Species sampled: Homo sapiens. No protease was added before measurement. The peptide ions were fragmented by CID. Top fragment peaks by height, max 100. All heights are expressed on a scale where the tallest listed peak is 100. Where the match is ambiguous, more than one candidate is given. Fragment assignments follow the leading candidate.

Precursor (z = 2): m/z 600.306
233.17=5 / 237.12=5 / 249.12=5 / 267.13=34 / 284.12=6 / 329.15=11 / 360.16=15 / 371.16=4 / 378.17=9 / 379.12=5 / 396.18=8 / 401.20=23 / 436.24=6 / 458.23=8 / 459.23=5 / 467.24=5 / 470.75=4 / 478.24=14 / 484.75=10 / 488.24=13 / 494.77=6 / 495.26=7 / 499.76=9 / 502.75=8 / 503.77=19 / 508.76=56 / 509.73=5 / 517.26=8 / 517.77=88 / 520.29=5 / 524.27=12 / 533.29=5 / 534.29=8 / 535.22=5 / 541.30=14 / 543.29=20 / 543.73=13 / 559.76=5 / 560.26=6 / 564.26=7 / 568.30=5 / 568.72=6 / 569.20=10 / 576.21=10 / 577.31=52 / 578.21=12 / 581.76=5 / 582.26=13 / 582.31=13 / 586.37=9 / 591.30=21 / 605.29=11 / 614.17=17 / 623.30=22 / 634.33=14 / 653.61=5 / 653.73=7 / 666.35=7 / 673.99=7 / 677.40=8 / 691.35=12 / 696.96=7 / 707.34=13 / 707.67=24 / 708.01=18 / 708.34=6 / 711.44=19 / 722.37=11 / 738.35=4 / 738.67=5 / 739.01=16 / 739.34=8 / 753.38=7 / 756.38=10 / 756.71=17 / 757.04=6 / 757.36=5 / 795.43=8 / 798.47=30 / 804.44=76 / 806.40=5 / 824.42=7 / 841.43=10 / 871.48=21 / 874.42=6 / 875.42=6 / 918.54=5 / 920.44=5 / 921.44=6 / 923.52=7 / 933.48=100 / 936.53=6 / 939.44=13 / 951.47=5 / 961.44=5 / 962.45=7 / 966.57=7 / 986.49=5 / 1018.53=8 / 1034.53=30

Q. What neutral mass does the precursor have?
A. 1198.597 Da, found by subtracting 1.00728 from the m/z and multiplying the difference by 2.

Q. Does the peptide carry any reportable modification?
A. No, there is none to report.

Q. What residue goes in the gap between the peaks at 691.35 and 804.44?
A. A difference of 113.09 is observed; it matches leucine or isoleucine (L/I), residue mass 113.08.

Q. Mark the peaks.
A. {"267.13": "y2", "396.18": "y3", "623.30": "y6", "722.37": "y7", "986.49": "y9", "478.24": "b4", "577.31": "b5", "634.33": "b6", "691.35": "b7", "804.44": "b8", "933.48": "b9", "467.24": "b9^2", "1034.53": "b10", "517.77": "b10^2", "249.12": "y2-18", "378.17": "y3-18", "605.29": "y6-18", "508.76": "b10-18^2", "591.30": "p-18^2", "401.20": "internal GLET", "520.29": "internal RYTV"}

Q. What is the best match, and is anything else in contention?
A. GRYTVGGLETF
Reliability: 99%
Alternatives: none